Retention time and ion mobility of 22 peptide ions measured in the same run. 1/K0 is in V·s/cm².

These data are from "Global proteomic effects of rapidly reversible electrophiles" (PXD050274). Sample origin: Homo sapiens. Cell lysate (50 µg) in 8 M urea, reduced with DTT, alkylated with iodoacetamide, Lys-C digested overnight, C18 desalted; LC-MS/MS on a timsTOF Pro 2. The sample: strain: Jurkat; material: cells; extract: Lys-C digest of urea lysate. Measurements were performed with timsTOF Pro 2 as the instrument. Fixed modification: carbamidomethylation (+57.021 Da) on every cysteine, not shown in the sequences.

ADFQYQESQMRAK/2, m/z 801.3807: 21.7 min, 1/K0 1.056
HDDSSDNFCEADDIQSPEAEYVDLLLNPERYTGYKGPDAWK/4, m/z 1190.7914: 46.1 min, 1/K0 1.093
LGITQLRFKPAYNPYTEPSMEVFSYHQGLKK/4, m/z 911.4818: 36.1 min, 1/K0 1.146
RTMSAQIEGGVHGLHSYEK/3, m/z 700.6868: 22.5 min, 1/K0 1.001
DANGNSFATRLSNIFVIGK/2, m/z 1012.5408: 43.7 min, 1/K0 1.257
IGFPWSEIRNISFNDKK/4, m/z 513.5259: 39.4 min, 1/K0 0.792
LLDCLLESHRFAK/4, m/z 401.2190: 31.4 min, 1/K0 0.722
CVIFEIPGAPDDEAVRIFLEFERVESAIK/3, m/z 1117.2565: 55.4 min, 1/K0 1.205
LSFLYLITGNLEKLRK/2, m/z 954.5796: 46.8 min, 1/K0 1.220
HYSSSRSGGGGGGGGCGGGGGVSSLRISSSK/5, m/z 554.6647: 18.0 min, 1/K0 0.898
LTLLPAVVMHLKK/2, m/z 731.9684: 36.4 min, 1/K0 1.094
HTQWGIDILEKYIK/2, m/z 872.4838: 40.8 min, 1/K0 1.169
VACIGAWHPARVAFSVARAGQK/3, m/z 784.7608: 29.7 min, 1/K0 1.035
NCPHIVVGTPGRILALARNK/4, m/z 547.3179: 30.0 min, 1/K0 0.851
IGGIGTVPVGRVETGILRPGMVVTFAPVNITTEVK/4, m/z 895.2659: 44.1 min, 1/K0 1.158
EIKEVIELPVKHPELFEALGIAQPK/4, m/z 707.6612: 40.9 min, 1/K0 1.007
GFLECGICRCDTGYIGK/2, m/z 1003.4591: 30.7 min, 1/K0 1.172
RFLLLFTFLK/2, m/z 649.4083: 48.1 min, 1/K0 0.961
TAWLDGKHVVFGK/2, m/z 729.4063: 28.9 min, 1/K0 1.042
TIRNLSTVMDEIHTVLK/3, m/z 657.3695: 40.5 min, 1/K0 0.901
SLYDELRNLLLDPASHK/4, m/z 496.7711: 47.7 min, 1/K0 0.785
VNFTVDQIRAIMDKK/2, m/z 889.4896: 35.7 min, 1/K0 1.129